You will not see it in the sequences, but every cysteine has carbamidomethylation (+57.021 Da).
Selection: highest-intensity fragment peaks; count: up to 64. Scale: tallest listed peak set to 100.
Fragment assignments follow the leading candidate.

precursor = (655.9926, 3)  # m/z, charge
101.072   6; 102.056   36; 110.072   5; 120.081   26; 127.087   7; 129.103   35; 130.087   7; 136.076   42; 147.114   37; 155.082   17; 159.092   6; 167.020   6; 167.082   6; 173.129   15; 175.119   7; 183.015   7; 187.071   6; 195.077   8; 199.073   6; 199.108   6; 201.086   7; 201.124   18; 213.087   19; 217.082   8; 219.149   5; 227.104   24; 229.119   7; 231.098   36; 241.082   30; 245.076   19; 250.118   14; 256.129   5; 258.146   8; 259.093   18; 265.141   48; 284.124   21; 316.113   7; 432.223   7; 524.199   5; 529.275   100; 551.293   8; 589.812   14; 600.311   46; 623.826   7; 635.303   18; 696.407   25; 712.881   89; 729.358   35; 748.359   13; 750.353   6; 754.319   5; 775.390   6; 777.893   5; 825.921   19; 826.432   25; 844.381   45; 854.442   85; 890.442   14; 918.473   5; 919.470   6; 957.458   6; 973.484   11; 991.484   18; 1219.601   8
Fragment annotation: {"175.119": "y1", "432.223": "y3", "529.275": "y4", "265.141": "y4++", "600.311": "y5", "729.358": "y6", "844.381": "y7", "957.458": "y8", "712.881": "y12++", "825.921": "y14++", "854.442": "y15++", "259.093": "b2", "316.113": "b3", "241.082": "b2-H2O", "524.199": "b5-H2O", "890.442": "b8-H2O", "991.484": "b9-H2O", "1219.601": "b11-H2O", "102.056": "a1", "231.098": "a2", "127.087": "GP-CO internal", "155.082": "GP internal", "187.071": "EG internal", "199.108": "PE-CO internal", "201.086": "EA internal", "201.124": "ID-CO internal", "217.082": "DE-CO internal", "227.104": "PE internal", "229.119": "ID internal", "245.076": "DE internal", "284.124": "EGP internal", "696.407": "PRLTID internal", "101.072": "imm Q"}
Sequence: EEGPEPRLTIDEAPQER 0.99
Formula: C82H132N24O32
Monoisotopic mass: 1964.9439 Da
Precursor error: +6.1 ppm
Share of listed intensity explained: 68%
Taxon: Homo sapiens

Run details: Sample from Homo sapiens. Experimental condition: material: colorectal tissue, microdissected cells (FFPE); clinical group: normal mucosa. enzyme=trypsin. Peptides were fragmented with HCD.